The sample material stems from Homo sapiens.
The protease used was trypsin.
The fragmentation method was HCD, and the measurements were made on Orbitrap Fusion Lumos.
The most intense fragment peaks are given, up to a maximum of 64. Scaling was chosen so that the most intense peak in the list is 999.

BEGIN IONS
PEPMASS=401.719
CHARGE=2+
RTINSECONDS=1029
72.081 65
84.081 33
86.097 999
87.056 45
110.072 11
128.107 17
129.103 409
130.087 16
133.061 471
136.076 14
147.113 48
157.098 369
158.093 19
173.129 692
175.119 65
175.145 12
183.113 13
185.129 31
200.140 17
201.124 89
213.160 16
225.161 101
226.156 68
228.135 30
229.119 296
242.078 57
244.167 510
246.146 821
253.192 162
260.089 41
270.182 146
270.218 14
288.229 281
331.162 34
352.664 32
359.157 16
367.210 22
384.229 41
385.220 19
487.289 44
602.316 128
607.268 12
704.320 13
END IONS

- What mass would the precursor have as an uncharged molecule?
  801.423 Da, obtained as 2 × (m/z − 1.00728).

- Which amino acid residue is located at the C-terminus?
  K, that is, lysine.

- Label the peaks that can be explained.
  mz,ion
147.113,y(1) +K
244.167,y(2) +P
487.289,y(5) +SGV
602.316,y(6) +D
201.124,b(2) +SL
129.103,y(1)-H2O
130.087,y(1)-NH3
226.156,y(2)-H2O
183.113,b(2)-H2O
173.129,a(2)
157.098,internal GV
229.119,internal LD
242.078,internal DSG-H2O
260.089,internal DSG
359.157,internal DSGV
72.081,imm. V
84.081,imm. K-NH3
86.097,imm. L/I

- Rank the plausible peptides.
  SLDSGVPK, probability 95%

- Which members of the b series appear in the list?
  b2.

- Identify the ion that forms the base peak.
  You are looking at imm. L/I at m/z 86.097, which corresponds to the immonium ion of leucine or isoleucine.